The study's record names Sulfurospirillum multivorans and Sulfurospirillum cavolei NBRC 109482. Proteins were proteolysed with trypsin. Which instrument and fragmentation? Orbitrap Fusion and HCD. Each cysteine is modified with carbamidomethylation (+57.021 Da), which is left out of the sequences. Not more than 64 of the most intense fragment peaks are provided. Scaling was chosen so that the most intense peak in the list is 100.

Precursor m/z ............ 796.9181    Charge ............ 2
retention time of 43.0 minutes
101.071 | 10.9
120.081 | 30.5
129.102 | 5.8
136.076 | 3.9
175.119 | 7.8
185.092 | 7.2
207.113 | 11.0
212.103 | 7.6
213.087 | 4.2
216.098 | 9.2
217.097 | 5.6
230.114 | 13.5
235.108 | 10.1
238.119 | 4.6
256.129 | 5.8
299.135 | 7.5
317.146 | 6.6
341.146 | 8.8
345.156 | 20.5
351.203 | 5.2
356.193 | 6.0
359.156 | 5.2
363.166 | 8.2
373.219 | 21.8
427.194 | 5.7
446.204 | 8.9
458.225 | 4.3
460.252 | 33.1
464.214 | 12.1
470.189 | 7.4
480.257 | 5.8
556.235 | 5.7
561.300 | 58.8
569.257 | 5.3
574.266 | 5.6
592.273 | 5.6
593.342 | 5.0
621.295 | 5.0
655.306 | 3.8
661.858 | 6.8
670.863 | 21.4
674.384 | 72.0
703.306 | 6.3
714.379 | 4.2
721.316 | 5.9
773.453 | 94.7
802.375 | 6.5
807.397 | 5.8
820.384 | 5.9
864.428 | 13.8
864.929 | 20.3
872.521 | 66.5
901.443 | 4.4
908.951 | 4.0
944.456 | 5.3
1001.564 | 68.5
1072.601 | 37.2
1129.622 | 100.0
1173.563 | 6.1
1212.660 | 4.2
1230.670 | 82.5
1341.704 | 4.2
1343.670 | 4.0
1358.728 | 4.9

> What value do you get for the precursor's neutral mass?
(m/z − 1.00728) × 2 = 1591.822 Da.

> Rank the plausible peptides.
FSQTGAEVVITSPTR
Estimated probability: 0.99
Next best: none found

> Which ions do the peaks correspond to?
101.071: imm. Q
120.081: imm. F
175.119: y1
185.092: internal SP
207.113: a2
212.103: internal QT-H2O
216.098: internal SQ
217.097: b2-H2O
230.114: internal QT
235.108: b2
299.135: internal SQT-H2O
317.146: internal SQT
345.156: b3-H2O
356.193: y3-NH3
359.156: internal TGAE
363.166: b3
373.219: y3
446.204: b4-H2O
460.252: y4
464.214: b4
561.300: y5
574.266: b6-H2O
592.273: b6
670.863: y13-H2O^2
674.384: y6
703.306: b7-H2O
714.379: y14-H2O^2
721.316: b7
773.453: y7
802.375: b8-H2O
820.384: b8
872.521: y8
901.443: b9-H2O
1001.564: y9
1072.601: y10
1129.622: y11
1212.660: y12-H2O
1230.670: y12
1341.704: y13-NH3
1358.728: y13

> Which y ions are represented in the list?
y1, y3, y4, y5, y6, y7, y8, y9, y10, y11, y12 and y13.

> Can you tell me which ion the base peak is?
The signal at m/z 1129.622 is annotated y11: the last 11 residues (GAEVVITSPTR), charge 1+.

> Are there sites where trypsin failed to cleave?
It has none.